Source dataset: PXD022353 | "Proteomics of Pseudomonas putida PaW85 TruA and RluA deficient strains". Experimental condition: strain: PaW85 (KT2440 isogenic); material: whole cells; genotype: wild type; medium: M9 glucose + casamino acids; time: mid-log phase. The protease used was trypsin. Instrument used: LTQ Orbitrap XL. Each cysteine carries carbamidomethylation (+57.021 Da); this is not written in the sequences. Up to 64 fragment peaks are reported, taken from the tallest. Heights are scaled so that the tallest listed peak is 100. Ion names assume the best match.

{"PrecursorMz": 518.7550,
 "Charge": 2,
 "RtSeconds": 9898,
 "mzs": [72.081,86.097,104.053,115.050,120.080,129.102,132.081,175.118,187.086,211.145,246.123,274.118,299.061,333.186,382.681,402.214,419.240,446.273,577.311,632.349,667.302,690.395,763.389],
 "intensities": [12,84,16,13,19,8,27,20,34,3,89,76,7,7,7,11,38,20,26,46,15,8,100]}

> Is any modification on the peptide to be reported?
No modifications to list.

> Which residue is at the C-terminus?
R (arginine).

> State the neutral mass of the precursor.
Multiplying (m/z − 1.00728) by 2 gives a neutral mass of 1035.495 Da.

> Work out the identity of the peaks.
[(175.12, "y1"), (419.24, "y3"), (632.35, "y5"), (763.39, "y6"), (274.12, "b2"), (402.21, "y3-NH3"), (246.12, "a2"), (72.08, "imm. V"), (104.05, "imm. M"), (120.08, "imm. F")]

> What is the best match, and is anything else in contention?
SWMNVPFR (almost certain, 98%)

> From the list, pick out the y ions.
y1, y3, y5 and y6.